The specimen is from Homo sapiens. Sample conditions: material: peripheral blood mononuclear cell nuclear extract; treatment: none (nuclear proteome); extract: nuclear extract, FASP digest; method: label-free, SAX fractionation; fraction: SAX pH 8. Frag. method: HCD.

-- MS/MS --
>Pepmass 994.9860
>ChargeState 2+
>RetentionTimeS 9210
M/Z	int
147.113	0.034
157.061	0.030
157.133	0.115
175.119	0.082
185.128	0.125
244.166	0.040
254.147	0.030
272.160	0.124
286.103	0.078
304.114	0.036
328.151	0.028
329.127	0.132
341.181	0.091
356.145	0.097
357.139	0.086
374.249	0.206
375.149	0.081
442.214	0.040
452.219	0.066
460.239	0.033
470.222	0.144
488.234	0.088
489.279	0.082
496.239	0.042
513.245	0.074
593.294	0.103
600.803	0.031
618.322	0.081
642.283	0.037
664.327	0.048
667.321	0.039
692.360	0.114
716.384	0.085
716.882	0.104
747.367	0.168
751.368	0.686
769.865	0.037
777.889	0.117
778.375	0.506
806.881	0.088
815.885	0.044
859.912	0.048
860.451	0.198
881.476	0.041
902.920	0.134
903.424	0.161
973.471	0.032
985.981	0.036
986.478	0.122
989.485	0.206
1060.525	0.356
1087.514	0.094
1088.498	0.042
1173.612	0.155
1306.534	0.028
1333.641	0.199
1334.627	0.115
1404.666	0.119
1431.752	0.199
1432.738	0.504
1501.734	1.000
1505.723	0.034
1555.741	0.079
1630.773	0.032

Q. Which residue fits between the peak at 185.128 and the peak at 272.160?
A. Here the gap is 87.032, a match for serine (S) with its residue mass of 87.032.

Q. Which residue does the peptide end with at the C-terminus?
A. R, arginine.

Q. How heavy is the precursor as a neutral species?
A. Using (m/z − 1.00728) × 2, the mass is 1987.957 Da.

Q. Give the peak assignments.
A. 175.12: y1 +R, 374.25: y3 +KA, 489.28: y4 +D, 618.32: y5 +E, 747.37: y6 +E, 860.45: y7 +I, 989.49: y8 +E, 1060.53: y9 +A, 1173.61: y10 +L, 1333.64: y11 +C(+57.02), 667.32: y11++, 1404.67: y12 +A, 1501.73: y13 +P, 751.37: y13++, 1630.77: y14 +E, 815.89: y14++, 902.92: y16++ +SS, 185.13: b2 +AL, 272.16: b3 +S, 488.23: b5 +SE, 806.88: y14-H2O++, 254.15: b3-H2O, 341.18: b4-H2O, 470.22: b5-H2O, 157.13: a2, 244.17: a3, 460.24: a5, 985.98: precursor-H2O++, 986.48: precursor-NH3++, 286.10: int(SSE-H2O), 304.11: int(SSE), 329.13: int(PAC(+57.02)), 442.21: int(PAC(+57.02)L), 513.25: int(PAC(+57.02)LA), 903.42: y16++ isotope

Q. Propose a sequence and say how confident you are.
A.
#1 ALSSEPAC(+57.02)LAEIEEDKAR (prob. 99%)